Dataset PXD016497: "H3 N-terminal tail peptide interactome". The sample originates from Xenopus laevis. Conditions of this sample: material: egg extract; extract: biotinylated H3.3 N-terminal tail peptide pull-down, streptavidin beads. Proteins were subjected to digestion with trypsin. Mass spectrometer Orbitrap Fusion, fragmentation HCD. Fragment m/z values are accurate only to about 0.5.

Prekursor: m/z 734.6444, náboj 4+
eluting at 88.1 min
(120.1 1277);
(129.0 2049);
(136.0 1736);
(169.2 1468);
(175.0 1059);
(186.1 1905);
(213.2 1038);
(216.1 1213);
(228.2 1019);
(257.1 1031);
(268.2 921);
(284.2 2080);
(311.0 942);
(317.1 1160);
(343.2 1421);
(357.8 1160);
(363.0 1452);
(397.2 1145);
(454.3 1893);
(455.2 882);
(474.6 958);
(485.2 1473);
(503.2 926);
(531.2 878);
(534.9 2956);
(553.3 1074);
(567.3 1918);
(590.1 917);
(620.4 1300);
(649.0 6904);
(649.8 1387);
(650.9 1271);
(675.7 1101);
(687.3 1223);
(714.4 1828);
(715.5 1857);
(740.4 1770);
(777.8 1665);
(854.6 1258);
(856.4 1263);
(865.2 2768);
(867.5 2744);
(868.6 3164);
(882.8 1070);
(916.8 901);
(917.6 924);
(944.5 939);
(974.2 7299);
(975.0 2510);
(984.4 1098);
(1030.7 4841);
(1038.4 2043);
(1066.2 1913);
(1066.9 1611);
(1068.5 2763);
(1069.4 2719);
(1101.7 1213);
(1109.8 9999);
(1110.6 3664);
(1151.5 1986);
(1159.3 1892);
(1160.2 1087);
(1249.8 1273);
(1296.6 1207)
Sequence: AGSFANAVSALNVLRPGEIPDAAFIHAAR (99%)
Modified residues: none
Elemental formula: C131H207N39O38
Theoretical neutral mass: 2934.5464 Da
Intensity explained: 42%
Cleavages seen: 15 of 28
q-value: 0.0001
Species: Xenopus laevis
Explained peaks: y1 = 175.0, y3 = 317.1, y4 = 454.3, y5 = 567.3, y5++ = 284.2, y6 = 714.4, y6++ = 357.8, y8 = 856.4, y10 = 1068.5, y16++ = 867.5, y18++ = 974.2, y19++ = 1030.7, y20++ = 1066.2, y21++ = 1109.8, y21+++ = 740.4, y22++ = 1159.3, b2 = 129.0, b3 = 216.1, y2-H2O = 228.2, b6-NH3 = 531.2, immonium F = 120.1